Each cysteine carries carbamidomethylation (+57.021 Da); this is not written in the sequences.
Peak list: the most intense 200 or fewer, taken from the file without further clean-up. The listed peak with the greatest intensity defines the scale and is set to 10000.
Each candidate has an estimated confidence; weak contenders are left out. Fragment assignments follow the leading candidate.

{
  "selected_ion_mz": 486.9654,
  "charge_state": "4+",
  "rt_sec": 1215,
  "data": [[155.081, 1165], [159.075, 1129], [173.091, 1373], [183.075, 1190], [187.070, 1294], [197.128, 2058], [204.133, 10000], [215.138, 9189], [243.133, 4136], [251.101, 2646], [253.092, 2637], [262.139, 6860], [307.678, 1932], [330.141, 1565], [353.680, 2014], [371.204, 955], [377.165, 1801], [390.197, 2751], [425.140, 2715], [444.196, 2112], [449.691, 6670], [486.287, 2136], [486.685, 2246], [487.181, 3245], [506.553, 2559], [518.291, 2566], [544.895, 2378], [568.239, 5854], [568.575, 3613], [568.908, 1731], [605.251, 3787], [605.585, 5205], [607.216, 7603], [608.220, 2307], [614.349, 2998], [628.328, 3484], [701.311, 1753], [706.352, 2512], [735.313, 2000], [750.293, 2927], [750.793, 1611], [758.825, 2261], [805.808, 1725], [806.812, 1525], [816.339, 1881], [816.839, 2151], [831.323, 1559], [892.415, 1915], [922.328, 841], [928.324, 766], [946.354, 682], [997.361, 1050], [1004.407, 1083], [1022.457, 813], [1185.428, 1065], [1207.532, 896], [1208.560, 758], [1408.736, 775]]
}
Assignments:
| m/z | ion |
|---|---|
| 204.133 | y2 |
| 390.197 | y4 |
| 518.291 | y5 |
| 706.352 | y7 |
| 353.680 | y7²⁺ |
| 892.415 | y9 |
| 1207.532 | y11 |
| 701.311 | y13²⁺ |
| 758.825 | y14²⁺ |
| 816.339 | y15²⁺ |
| 568.239 | y16³⁺ |
| 243.133 | b2 |
| 215.138 | a2 |
| 425.140 | internal DDGH |
| 568.575 | y16³⁺ isotope |
| 568.908 | y16³⁺ 2nd isotope |
| 816.839 | y15²⁺ isotope |
Possible sequences:
1) IEADDGHWEGEGMKADGK: 99%
Mods: none | Molecular formula: C81H121N23O31S | Monoisotopic mass: 1943.8320 Da | Share of listed intensity explained: 39% | Measured neutral mass: 1943.832 Da | Residues the ladder does not order: I1-E2, G6-H7, W8-E9, G10-E11, G12-M13, A15-D16, G17-K18

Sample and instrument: Cleaved with trypsin. Instrument: Orbitrap Fusion Lumos (fragmentation by HCD).